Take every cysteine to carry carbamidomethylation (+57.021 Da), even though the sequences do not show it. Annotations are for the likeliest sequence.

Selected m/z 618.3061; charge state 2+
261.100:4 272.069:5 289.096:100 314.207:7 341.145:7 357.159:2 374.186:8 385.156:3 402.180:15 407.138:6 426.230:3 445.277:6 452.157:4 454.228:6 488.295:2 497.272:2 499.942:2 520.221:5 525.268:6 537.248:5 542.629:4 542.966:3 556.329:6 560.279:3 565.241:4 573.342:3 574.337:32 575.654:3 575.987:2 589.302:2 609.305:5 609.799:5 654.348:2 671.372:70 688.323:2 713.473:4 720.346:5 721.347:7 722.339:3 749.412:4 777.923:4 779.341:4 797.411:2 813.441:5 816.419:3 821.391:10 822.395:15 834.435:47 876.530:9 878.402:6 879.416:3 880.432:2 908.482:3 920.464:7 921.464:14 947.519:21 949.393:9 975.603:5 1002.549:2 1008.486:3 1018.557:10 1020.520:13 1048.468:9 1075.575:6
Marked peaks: 445.277 = y4; 671.372 = y6 +PE; 834.435 = y7 +Y; 947.519 = y8 +L; 1018.557 = y9 +A; 1075.575 = y10 +G; 289.096 = b3 +CGA; 402.180 = b4 +L; 565.241 = b5 +Y; 314.207 = y3-NH3; 654.348 = y6-NH3; 816.419 = y7-H2O; 261.100 = a3; 374.186 = a4; 537.248 = a5; 609.305 = precursor-H2O(2+); 609.799 = precursor-NH3(2+); 341.145 = internal PEN; 454.228 = internal PENL; 525.268 = internal PENLA
Candidates:
1) CGALYPENLAK (99%)
Chemical formula: C54H86N14O17S
Intensity explained: 58%
Backbone bonds with an ion: 6 of 10
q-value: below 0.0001
Protein match: Phosphoglucosamine mutase (glmM, Q1D498)
Position in protein: 227-237
Protein's organism: Myxococcus xanthus
Measured neutral mass: 1234.598 Da
Order taken from the database: P6-E7, N8-K11

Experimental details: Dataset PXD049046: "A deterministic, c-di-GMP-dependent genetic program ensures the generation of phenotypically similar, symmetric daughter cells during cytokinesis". Organism: Myxococcus xanthus. The digesting enzyme was trypsin. Instrument: Orbitrap Exploris 480; fragmentation: HCD.